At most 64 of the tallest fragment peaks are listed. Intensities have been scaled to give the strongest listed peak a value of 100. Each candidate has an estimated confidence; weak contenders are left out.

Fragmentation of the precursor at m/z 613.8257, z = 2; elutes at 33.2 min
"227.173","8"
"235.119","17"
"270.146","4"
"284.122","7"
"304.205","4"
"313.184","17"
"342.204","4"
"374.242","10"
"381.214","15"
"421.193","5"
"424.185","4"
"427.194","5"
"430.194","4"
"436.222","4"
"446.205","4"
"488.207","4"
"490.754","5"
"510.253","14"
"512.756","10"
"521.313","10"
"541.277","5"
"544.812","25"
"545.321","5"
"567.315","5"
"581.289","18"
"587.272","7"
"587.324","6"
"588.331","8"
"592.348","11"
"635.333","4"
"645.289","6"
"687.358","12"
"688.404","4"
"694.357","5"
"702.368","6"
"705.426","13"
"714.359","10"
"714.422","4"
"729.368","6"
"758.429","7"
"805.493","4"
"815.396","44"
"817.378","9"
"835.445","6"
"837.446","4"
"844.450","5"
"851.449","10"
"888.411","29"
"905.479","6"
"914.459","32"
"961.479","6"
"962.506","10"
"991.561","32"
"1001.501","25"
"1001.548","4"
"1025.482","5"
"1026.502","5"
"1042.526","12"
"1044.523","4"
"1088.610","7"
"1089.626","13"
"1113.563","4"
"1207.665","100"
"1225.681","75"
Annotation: 381.21 y3 +AYK | 510.25 y4 +E | 581.29 y5 +A | 815.40 y7 +SF | 914.46 y8 +V | 1042.53 y9 +Q | 1113.56 y10 +A | 313.18 b3 +LAQ | 1025.48 y9-NH3 | 512.76 y9-H2O²⁺
Call: LAQVSFAEAYK (99%)
PTMs: none | Elemental formula: C57H87N13O17 | Monoisotopic mass: 1225.6343 Da | Precursor mass error: +2.1 ppm | Share of listed intensity explained: 22% | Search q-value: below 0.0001 | Neutral mass: 1225.637 Da | Order not fixed by the main ion series: S5-F6, A9-K11

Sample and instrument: This sample is of Caulobacter vibrioides NA1000 origin. Experimental condition: strain: NA1000; material: whole cells. Peptides were produced with trypsin as the protease. Instrument used: timsTOF Pro.